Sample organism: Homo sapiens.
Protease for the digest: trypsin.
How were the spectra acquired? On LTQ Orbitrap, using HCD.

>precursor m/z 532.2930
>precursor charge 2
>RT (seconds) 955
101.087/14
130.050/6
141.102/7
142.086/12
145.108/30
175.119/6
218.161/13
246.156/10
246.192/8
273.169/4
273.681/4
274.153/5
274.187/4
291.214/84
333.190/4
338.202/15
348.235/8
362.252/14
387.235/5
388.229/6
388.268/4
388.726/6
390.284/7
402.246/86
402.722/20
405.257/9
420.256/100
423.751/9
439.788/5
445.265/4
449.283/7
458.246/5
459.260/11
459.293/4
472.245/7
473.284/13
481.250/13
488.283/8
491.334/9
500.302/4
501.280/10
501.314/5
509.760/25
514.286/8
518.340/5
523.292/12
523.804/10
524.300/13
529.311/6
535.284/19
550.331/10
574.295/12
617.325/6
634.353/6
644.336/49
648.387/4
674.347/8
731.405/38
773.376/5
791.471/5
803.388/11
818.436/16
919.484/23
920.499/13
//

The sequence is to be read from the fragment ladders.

Precursor record: m/z 532.2930 | charge 2+ | neutral mass 1062.571 Da.

Here is the y series, read from the C-terminus and starting from water plus a proton (19.018):
y1 291.214: +272.196 = K(+144.10)
y2 420.256: +129.042 = E
y3 535.284: +115.028 = D
y4 634.353: +99.069 = V
y5 731.405: +97.052 = P
y6 818.436: +87.031 = S
Remainder from the last y ion to MH+: 245.14 = T with the terminal +144.10

b series, reading in from the N-terminus, initial value a proton (1.007):
b1 246.156: +245.149 = T with the terminal +144.10
b2 333.190: +87.034 = S
b4 529.311: +196.121 = a gap that could be P + V
b5 644.336: +115.025 = D
b6 773.376: +129.040 = E
Delta (MH+ - H2O - last b): 272.19 = K(+144.10)

Spectrum assigned to (+144.10)-TSPVDEK(+144.10) (calc. 1062.580 Da).

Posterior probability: 0.90
Interpreted peaks: 420.256 = y2 | 402.246 = a3 | 291.214 = y1 | 644.336 = b5 | 731.405 = y5 | 145.108 = cleaved tag | 535.284 = y3 | 818.436 = y6 | 218.161 = a1 | 523.292 = precursor-H2O²⁺ | 246.156 = b1 | 529.311 = b4 | 617.325 = y4-NH3 | 634.353 = y4 | 501.314 = a4 | 773.376 = b6 | 274.187 = y1-NH3 | 333.190 = b2